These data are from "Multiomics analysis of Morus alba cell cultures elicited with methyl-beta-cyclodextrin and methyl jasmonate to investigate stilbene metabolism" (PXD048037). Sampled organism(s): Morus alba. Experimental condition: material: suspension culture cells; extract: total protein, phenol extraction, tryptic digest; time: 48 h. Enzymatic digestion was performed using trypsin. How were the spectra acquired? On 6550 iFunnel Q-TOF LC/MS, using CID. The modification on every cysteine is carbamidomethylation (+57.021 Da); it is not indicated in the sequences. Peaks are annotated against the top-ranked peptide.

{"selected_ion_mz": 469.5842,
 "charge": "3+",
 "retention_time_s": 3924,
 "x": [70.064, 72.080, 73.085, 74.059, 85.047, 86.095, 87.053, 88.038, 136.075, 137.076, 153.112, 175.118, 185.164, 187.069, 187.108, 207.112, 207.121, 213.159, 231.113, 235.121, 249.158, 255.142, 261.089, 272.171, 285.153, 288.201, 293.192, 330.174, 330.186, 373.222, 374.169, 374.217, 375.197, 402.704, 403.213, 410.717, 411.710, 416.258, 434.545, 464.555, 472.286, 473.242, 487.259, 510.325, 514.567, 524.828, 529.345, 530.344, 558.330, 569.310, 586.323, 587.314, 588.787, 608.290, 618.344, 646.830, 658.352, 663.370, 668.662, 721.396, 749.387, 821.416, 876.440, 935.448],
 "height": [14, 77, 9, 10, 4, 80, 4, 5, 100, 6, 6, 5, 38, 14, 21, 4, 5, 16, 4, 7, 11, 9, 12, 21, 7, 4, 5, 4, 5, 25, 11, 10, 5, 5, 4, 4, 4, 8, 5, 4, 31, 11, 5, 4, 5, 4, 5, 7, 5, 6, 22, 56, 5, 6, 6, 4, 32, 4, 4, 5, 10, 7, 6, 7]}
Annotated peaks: 136.08 = Imm-Y, 86.10 = Imm-L/I, 72.08 = Imm-V, 587.31 = y(5), 185.16 = a(2), 658.35 = y(6), 472.29 = y(4), 373.22 = y(3), 586.32 = b(5), 272.17 = y(2), 213.16 = b(2), 70.06 = Imm-P, 187.07 = internal-AD, 261.09 = internal-ME, 473.24 = b(4), 749.39 = b(6), 74.06 = Imm-T, 255.14 = y(2)-NH3, 935.45 = b(8), 821.42 = y(7), 285.15 = y(5)-H2O 2+, 137.08 = Imm-Y isotope, 569.31 = y(5)-H2O, 558.33 = a(5), 175.12 = y(1), 588.79 = y(10)-H2O 2+, 88.04 = Imm-D, 721.40 = a(6), 402.70 = y(7)-NH3 2+
Peptide candidates:
* IVMELYADVTPR: very high, 99%
PTMs: none; Elemental formula: C63H103N15O19S; Precursor error: +2.3 ppm; Share of listed intensity explained: 75%; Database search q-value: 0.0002; Protein: Peptidyl-prolyl cis-trans isomerase (L484_016063, W9RZB7); Neutral mass: 1405.731 Da; Stretches of unproven order: I1-V2, M3-E4